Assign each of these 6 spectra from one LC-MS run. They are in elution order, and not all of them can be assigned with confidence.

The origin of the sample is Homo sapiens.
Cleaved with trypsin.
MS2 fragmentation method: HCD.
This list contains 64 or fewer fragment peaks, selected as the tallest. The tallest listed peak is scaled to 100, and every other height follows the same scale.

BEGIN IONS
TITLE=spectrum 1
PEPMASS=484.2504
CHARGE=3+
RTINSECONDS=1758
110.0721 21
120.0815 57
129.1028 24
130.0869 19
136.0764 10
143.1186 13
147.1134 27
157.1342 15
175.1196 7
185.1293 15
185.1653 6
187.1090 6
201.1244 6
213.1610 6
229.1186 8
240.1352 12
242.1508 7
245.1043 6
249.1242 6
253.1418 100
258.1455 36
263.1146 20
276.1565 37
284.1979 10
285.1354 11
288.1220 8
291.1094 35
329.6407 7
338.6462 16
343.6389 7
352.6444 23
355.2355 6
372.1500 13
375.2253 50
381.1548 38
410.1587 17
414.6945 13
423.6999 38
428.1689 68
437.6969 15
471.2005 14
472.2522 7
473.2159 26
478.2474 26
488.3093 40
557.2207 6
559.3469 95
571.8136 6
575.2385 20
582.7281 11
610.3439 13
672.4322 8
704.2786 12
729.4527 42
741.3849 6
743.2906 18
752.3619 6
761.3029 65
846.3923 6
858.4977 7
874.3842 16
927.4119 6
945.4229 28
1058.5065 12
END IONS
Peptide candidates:
  (ac)-EHHFEGIALVEK, 0.99
Matched intensity: 72%
Cleavages seen: 9 of 11
Residues whose order the peaks leave open: E1-H2, H3-F4
Peak labels:
- immonium H, 110.07
- immonium F, 120.08
- y1-H2O+, 129.10
- y1-NH3+, 130.09
- y1+, 147.11
- IA-CO internal, 157.13
- IA internal, 185.13
- LV-CO internal, 185.17
- VE-CO internal, 201.12
- LV internal, 213.16
- VE internal, 229.12
- GIA internal, 242.15
- y2-H2O+, 258.15
- y2+, 276.16
- ALV internal, 284.20
- HF internal, 285.14
- b4-H2O++, 288.12
- b2-H2O+, 291.11
- b5-H2O++, 352.64
- GIAL internal, 355.24
- y3+, 375.23
- b6-H2O++, 381.15
- b3-H2O+, 428.17
- b7-H2O++, 437.70
- HFEG internal, 471.20
- b8-H2O++, 473.22
- precursor-H2O+++, 478.25
- y4+, 488.31
- y5+, 559.35
- y10++, 571.81
- b4-H2O+, 575.24
- y6+, 672.43
- b5-H2O+, 704.28
- y7+, 729.45
- b6-H2O+, 761.30
- y8+, 858.50
- b7-H2O+, 874.38
- b8-H2O+, 945.42
- b9-H2O+, 1058.51

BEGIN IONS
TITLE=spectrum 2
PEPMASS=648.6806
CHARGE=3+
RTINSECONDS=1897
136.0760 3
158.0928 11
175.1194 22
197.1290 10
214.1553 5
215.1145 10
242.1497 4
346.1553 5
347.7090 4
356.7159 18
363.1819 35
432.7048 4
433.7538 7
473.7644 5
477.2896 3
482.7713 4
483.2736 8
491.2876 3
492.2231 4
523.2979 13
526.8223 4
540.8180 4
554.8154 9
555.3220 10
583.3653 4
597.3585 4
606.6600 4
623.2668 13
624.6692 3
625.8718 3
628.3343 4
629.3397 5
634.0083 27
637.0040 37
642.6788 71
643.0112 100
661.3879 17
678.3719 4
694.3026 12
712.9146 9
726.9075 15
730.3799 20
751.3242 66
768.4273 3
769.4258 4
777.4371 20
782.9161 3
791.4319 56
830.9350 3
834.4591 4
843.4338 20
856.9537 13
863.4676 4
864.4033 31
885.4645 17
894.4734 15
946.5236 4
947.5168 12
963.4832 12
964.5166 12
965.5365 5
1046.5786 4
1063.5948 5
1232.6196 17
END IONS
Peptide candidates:
  QLSRARPATVLGAMEMGR, 0.99
Matched intensity: 71%
Cleavages seen: 12 of 17
Residues whose order the peaks leave open: Q1-L2, S3-R4, A5-R6, P7-T9
Peak labels:
- y1-NH3+, 158.09
- y1+, 175.12
- a2+, 214.16
- y2-NH3+, 215.11
- b2+, 242.15
- y3-NH3+, 346.16
- b6-H2O++, 347.71
- b6++, 356.72
- y3+, 363.18
- y8++, 432.70
- b9-NH3++, 482.77
- b9++, 491.29
- y4+, 492.22
- b10++, 540.82
- b11++, 597.36
- y5+, 623.27
- b12++, 625.87
- precursor-H2O+++, 642.68
- precursor-NH3+++, 643.01
- b13++, 661.39
- y6+, 694.30
- b14++, 726.91
- y14++, 730.38
- y7+, 751.32
- b15-NH3++, 782.92
- b15++, 791.43
- y16-NH3++, 843.43
- b16++, 856.95
- y8+, 864.40
- b17++, 885.46
- y9+, 963.48
- b10-NH3+, 1063.59
- y12+, 1232.62

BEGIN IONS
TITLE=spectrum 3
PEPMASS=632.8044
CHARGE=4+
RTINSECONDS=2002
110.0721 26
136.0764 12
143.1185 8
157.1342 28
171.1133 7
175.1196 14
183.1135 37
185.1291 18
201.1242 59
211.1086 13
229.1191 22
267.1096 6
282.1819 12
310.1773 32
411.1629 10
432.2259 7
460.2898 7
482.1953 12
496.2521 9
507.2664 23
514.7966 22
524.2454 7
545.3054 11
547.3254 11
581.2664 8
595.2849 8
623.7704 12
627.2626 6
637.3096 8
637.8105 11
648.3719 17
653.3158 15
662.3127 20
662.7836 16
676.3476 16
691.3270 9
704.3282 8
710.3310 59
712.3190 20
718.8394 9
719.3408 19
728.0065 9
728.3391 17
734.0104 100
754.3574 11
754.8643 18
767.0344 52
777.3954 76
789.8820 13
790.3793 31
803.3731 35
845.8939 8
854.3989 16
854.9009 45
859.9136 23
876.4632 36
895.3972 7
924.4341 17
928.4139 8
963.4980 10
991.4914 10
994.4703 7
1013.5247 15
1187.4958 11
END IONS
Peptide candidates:
  EVVAGSHELGQDYEHVTMLQER isolated at M+1, 0.90
Matched intensity: 58%
Cleavages seen: 16 of 21
Residues whose order the peaks leave open: E1-V2, G10-D12, Y13-E14, Q20-E21
Peak labels:
- immonium H, 110.07
- immonium Y, 136.08
- VA-CO internal, 143.12
- VA internal, 171.11
- y1+, 175.12
- a2+, 201.12
- b2-H2O+, 211.11
- b2+, 229.12
- HE internal, 267.11
- b3-H2O+, 310.18
- GSHE internal, 411.16
- y3+, 432.23
- y8++, 507.27
- y4+, 545.31
- y10++, 653.32
- y16+++, 662.31
- y5+, 676.35
- y17+++, 691.33
- y18+++, 710.33
- y19+++, 734.01
- y20+++, 767.03
- y6+, 777.40
- y13++, 803.37
- y14++, 859.91
- y7+, 876.46
- y15++, 924.43
- y8+, 1013.52

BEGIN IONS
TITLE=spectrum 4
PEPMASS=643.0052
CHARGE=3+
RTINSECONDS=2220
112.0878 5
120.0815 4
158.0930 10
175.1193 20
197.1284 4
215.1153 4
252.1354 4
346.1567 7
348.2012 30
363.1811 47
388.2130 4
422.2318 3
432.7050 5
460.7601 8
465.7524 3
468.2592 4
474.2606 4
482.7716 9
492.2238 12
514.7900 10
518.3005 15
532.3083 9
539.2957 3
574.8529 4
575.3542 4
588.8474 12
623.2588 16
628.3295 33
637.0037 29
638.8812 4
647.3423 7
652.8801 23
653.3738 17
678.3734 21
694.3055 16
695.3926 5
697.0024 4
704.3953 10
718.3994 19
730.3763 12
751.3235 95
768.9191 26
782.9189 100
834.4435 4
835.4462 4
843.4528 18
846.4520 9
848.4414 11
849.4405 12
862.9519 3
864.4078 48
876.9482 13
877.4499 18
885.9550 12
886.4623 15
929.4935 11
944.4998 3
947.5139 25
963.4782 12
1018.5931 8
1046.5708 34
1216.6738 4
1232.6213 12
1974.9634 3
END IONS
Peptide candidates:
  (pyro)-QLSRARPATVLGAMEMGR, 0.99
Matched intensity: 74%
Cleavages seen: 12 of 17
Residues whose order the peaks leave open: Q1-R4, P7-T9
Peak labels:
- immonium R-NH3, 112.09
- y1-NH3+, 158.09
- y1+, 175.12
- a2+, 197.13
- y2-NH3+, 215.12
- y3-NH3+, 346.16
- b6++, 348.20
- y3+, 363.18
- b7-NH3++, 388.21
- y8++, 432.71
- b4+, 468.26
- b9-NH3++, 474.26
- b9++, 482.77
- y4+, 492.22
- b10++, 532.31
- b5+, 539.30
- b11++, 588.85
- y5+, 623.26
- precursor-H2O+++, 637.00
- b13++, 652.88
- b6-NH3+, 678.37
- y6+, 694.31
- b6+, 695.39
- b14++, 718.40
- y14++, 730.38
- y7+, 751.32
- b15++, 782.92
- b8-NH3+, 846.45
- b16++, 848.44
- y8+, 864.41
- b17++, 876.95
- b17++ isotope, 877.45
- b9-NH3+, 947.51
- y9+, 963.48
- b10-NH3+, 1046.57
- b12-NH3+, 1216.67
- y12+, 1232.62

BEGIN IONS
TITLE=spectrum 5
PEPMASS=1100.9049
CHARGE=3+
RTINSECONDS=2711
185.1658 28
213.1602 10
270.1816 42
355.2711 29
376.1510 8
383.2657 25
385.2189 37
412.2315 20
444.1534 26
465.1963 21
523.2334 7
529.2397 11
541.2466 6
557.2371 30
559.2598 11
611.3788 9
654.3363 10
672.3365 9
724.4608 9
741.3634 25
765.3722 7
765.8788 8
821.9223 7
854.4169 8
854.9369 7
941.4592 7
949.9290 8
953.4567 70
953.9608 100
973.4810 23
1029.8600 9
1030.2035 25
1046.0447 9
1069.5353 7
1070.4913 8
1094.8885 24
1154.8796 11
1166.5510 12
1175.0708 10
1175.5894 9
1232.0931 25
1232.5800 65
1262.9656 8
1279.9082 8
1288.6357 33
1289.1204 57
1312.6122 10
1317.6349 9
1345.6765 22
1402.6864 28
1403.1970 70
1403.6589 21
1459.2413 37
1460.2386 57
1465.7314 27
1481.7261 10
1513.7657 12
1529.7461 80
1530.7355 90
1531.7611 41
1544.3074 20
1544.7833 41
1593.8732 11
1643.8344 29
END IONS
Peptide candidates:
  LVGILDILDEENRLPQ(deam)PSDQHFTSAVHQK, 0.60
  LVGILDILDEEN(deam)RLPQPSDQHFTSAVHQK, 0.25
Too few site-determining ions to place the modification firmly.
Peak labels, taking the likeliest candidate:
- a2+, 185.17
- b2+, 213.16
- b3+, 270.18
- a4+, 355.27
- b4+, 383.27
- y3+, 412.23
- EENR internal, 529.24
- b6+, 611.38
- b7+, 724.46
- y13++, 741.36
- y15++, 854.42
- precursor-H2O+++, 1094.89
- y20-NH3++, 1166.55
- y20++, 1175.07
- y21++, 1232.58
- y22++, 1289.12
- y23++, 1345.68
- y24++, 1403.20
- y13+, 1481.73
- b27++, 1513.77
- y27++, 1544.78
- b14+, 1593.87

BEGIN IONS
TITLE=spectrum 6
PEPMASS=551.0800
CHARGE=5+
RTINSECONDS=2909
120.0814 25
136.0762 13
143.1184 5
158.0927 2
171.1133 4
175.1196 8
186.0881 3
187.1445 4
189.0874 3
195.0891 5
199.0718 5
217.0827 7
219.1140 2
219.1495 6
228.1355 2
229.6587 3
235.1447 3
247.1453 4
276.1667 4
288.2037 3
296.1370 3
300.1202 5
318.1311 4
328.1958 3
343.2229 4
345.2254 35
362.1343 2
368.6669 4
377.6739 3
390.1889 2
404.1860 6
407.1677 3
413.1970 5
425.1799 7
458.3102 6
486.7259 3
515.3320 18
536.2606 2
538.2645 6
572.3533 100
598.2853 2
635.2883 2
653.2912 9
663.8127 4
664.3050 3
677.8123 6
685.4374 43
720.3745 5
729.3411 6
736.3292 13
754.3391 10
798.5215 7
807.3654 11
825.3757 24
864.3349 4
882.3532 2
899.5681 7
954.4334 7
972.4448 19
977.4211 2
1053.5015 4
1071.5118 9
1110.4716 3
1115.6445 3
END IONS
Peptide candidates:
  GHTEIDTAFVYSEGQSETILGGLGLR isolated at M+1, 0.90
Matched intensity: 89%
Cleavages seen: 19 of 25
Residues whose order the peaks leave open: G1-H2, Y11-Q15, S16-E17
Peak labels:
- immonium F, 120.08
- immonium Y, 136.08
- LG-CO internal, 143.12
- y1-NH3+, 158.09
- LG internal, 171.11
- y1+, 175.12
- GQ internal, 186.09
- DT-CO internal, 189.09
- b2+, 195.09
- DT-H2O internal, 199.07
- DT internal, 217.08
- AF internal, 219.11
- FV-CO internal, 219.15
- LGG internal, 228.14
- y4++, 229.66
- FV internal, 247.15
- y2+, 288.20
- b3+, 296.14
- SET-H2O internal, 300.12
- SET internal, 318.13
- y3-NH3+, 328.20
- y7++, 343.22
- y3+, 345.23
- b7-H2O++, 368.67
- b7++, 377.67
- b8-H2O++, 404.19
- b4-H2O+, 407.17
- b4+, 425.18
- y4+, 458.31
- b9++, 486.73
- y5+, 515.33
- b10++, 536.26
- b5+, 538.26
- y6+, 572.35
- b6+, 653.29
- y7+, 685.44
- b7-H2O+, 736.33
- b7+, 754.34
- y8+, 798.52
- b8-H2O+, 807.37
- b8+, 825.38
- y9+, 899.57
- b9-H2O+, 954.43
- b9+, 972.44
- b10-H2O+, 1053.50
- b10+, 1071.51
- y11+, 1115.64